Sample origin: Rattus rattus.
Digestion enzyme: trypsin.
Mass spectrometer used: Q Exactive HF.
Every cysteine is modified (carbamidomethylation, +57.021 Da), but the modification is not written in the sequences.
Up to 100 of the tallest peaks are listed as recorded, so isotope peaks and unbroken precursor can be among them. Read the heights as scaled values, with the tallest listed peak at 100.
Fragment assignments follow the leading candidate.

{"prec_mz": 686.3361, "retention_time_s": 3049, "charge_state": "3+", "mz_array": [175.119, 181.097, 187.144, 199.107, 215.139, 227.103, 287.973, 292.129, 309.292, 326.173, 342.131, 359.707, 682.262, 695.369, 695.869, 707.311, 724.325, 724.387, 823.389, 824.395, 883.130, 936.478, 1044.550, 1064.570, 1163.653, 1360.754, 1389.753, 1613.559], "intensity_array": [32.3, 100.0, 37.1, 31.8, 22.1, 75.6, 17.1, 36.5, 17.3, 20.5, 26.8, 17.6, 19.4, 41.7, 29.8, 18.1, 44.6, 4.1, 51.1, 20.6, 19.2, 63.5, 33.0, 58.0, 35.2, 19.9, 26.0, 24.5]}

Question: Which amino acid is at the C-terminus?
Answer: Arginine, written R.

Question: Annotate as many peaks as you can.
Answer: {"227.10": "int. PE", "936.48": "y_7+", "1064.57": "y_8+", "823.39": "y_6+", "724.33": "y_5+", "695.37": "y_11++", "292.13": "b_2+", "1163.65": "y_9+", "175.12": "y_1+", "199.11": "int. PE-CO", "695.87": "y_11++ iso1", "342.13": "int. DPE", "1389.75": "y_11+", "824.40": "y_6+ iso1", "326.17": "int. PEV"}

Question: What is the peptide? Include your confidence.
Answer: YQNFDPEVKLVQNFCR
Probability correct: 0.99
Runners-up: nothing close

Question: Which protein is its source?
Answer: Prothrombin (F2, P18292, Rattus norvegicus), residues 250 to 265.

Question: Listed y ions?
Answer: y1, y5, y6, y7, y8, y9 and y11.

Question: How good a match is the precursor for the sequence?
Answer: Theory gives m/z 686.3352; the error is then +1.4 ppm.

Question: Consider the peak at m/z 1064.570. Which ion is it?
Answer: The ion observed at m/z 1064.570 is y_8+. It represents the last 8 residues (KLVQNFCR), charge 1+.